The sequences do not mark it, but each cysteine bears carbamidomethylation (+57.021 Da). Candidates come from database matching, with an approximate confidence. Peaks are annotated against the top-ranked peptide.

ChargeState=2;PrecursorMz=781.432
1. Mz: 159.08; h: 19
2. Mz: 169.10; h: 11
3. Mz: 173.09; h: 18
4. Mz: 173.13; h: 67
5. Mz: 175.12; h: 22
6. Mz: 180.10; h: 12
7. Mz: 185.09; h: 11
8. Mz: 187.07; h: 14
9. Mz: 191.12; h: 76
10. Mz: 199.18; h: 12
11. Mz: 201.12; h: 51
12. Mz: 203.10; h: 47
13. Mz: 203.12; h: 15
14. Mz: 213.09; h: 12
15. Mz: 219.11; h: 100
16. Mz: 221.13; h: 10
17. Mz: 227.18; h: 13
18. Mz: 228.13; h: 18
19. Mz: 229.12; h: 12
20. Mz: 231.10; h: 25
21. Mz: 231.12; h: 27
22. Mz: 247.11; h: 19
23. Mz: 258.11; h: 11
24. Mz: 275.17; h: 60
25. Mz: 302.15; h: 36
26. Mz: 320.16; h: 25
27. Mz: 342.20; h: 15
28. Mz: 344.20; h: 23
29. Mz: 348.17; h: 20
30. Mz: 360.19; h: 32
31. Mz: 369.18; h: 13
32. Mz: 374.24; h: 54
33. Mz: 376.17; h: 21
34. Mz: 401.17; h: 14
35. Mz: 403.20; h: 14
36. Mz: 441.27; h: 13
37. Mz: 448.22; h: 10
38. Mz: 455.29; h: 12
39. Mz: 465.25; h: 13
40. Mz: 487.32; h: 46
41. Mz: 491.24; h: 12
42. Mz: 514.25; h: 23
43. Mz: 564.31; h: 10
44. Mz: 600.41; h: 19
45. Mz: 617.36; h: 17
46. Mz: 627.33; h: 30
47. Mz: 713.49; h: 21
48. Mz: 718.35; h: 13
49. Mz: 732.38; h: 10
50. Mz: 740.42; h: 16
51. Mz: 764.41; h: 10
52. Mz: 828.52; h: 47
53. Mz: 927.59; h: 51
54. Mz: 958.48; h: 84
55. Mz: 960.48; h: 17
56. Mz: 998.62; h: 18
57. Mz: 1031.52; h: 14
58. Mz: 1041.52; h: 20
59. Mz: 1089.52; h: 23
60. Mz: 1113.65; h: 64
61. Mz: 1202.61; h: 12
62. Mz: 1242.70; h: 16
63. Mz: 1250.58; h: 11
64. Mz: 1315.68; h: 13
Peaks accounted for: y3 +GAK (275.17), y4 +V (374.24), y5 +I (487.32), y6 +I (600.41), y7 +L (713.49), y8 +D (828.52), y9 +V (927.59), y10 +A (998.62), y11 +N[+0.9840] (1113.65), y12 +E (1242.70), b2 +FA (219.11), b3 +T (320.16), y2-NH3 (201.12), y9-H2O++ (455.29), b3-H2O (302.15), a2 (191.12), internal N[+0.9840]A-CO (159.08), internal AT (173.09), internal N[+0.9840]A (187.07), internal LI-CO (199.18), internal TE-CO (203.10), internal TE-H2O (213.09), internal LI (227.18), internal VGA (228.13), internal DL (229.12), internal TE (231.10), internal DLI (342.20), internal N[+0.9840]AVD (401.17), internal VDLI (441.27)
Peptide matches:
#1 FATEN[+0.9840]AVDLIIVGAK [90%]
Chemical formula: C71H116N16O23; Calculated mass: 1560.8399 Da; Explained intensity: 58%; Backbone bonds with an ion: 11 of 14; Species: Cupriavidus metallidurans; Precursor neutral mass: 1560.849 Da

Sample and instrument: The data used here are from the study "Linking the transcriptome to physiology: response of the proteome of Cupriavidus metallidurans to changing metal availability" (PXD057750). Sample from Cupriavidus metallidurans CH34. Ultrasonication, ultracentrifugation into soluble and membrane fractions, SP3 digestion with trypsin/Lys-C, C18 cleanup; 180 min nanoLC gradient, Orbitrap Exploris 480 with FAIMS, label-free. Recorded for this sample: medium: Tris-buffered mineral salt medium with sodium gluconate. The peptides come from proteins digested with trypsin. How were the spectra acquired? On Orbitrap Exploris 480, using HCD.